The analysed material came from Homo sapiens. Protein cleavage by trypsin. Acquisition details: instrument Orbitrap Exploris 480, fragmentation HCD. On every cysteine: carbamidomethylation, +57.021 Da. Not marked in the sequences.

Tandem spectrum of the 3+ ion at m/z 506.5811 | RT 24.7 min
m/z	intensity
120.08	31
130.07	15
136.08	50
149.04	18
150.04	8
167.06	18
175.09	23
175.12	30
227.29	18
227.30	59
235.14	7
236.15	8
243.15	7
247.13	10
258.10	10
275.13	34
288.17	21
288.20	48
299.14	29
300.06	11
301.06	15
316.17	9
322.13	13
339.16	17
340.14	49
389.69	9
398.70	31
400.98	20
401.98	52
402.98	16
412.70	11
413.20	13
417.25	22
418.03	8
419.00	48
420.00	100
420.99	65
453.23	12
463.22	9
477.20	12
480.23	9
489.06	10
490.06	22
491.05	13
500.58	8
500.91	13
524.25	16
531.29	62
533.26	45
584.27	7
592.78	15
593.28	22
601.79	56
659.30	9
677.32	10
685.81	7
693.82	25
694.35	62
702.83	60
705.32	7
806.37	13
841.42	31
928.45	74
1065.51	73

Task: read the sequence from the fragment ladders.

Converting the precursor at m/z 506.5811 (3+) to neutral mass gives 1516.721 Da.

y series (read from the C-terminus; start 19.018, water plus a proton):
y1 175.12: +156.10 = R
y2 288.20: +113.08 = L/I
y3 417.25: +129.05 = E
y4 531.29: +114.04 = N
y5 694.35: +163.06 = Y
y6 841.42: +147.07 = F
y7 928.45: +87.03 = S
y8 1065.51: +137.06 = H
From the final y ion to the whole peptide (MH+): 452.22 = unidentified residues

b ladder as read from the N-terminus, with a proton (1.007) as the base:
b(n) 316.17: +315.16 = unidentified residues
b(n) 453.23: +137.06 = H
b(n) 677.32: +224.09 = a gap that could be H + S

Together the steps give <315.16>HHSFYNELR, with each open stretch written as its mass. Any L could be I.

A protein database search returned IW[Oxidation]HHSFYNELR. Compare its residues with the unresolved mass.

The gap of 315.16 is IW[Oxidation], calculated 315.158.
The peptide's calculated mass is 1516.721 Da.

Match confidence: 90%
Assigned peaks:
F immonium 120.08
Y immonium 136.08
y_1 175.12
int HH-CO 247.13
int HH 275.13
a_2 288.17
y_2 288.20
b_2 316.17
b_5(2+) 339.16
int W[Oxidation]H 340.14
b_6(2+) 412.70
y_3 417.25
b_3 453.23
int W[Oxidation]HH 477.20
precursor-H2O(3+) 500.58
precursor-NH3(3+) 500.91
y_8-H2O(2+) 524.25
y_4 531.29
y_8(2+) 533.26
y_9-H2O(2+) 592.78
y_9-H2O(2+) isotope 593.28
y_9(2+) 601.79
b_5-H2O 659.30
b_5 677.32
y_10-H2O(2+) 693.82
y_5 694.35
y_10(2+) 702.83
b_6-H2O 806.37
y_6 841.42
y_7 928.45
y_8 1065.51